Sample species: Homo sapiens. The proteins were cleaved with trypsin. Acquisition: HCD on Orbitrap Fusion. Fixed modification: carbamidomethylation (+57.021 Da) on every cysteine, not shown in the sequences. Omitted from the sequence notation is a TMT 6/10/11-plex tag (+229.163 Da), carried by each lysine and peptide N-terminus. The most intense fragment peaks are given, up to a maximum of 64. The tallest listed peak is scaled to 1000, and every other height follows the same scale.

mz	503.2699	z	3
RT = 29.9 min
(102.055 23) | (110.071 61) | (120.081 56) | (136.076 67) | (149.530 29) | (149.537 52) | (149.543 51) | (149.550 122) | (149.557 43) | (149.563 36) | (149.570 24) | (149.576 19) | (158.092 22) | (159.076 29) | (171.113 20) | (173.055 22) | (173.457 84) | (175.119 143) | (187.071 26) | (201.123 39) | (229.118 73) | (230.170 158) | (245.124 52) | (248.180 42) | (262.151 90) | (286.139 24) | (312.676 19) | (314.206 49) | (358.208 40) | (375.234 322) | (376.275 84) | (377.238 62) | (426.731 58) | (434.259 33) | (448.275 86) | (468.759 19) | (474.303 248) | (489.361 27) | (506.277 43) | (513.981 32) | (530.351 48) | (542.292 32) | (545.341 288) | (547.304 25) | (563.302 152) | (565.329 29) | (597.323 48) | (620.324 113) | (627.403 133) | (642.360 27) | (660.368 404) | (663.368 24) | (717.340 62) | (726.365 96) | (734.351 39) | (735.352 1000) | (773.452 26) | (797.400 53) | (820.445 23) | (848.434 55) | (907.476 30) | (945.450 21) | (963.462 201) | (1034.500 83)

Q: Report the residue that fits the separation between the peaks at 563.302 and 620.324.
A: They sit 57.022 apart, and that matches glycine (G) (residue mass 57.021).

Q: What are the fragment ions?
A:
120.081	immonium F
158.092	y1-NH3
159.076	int AD-CO
171.113	int AV
173.055	int DG
175.119	y1
187.071	int AD
201.123	int LS
229.118	int DL
230.170	cleaved tag
245.124	y2-NH3
262.151	y2
286.139	int GDL
358.208	y3-NH3
375.234	y3
377.238	b1
448.275	b2
474.303	y4
545.341	y5
563.302	b3
620.324	b4
642.360	y6-H2O
660.368	y6
717.340	b5-H2O
735.352	b5
773.452	y7
820.445	a6
848.434	b6
945.450	b7-H2O
963.462	b7
1034.500	b8

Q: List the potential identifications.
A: FADGDLDAVLSR
Estimated confidence: confident, 99%

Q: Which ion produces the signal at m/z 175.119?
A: The m/z 175.119 peak is y1, meaning the last residue (R), charge 1+.

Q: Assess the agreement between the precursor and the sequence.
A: Since the calculated m/z is 503.2700, the error works out to -0.2 ppm.

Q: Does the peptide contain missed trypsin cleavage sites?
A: Missed cleavages: none.

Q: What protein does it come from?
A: Cytosolic 10-formyltetrahydrofolate dehydrogenase (ALDH1L1, O75891), residues 815 to 826.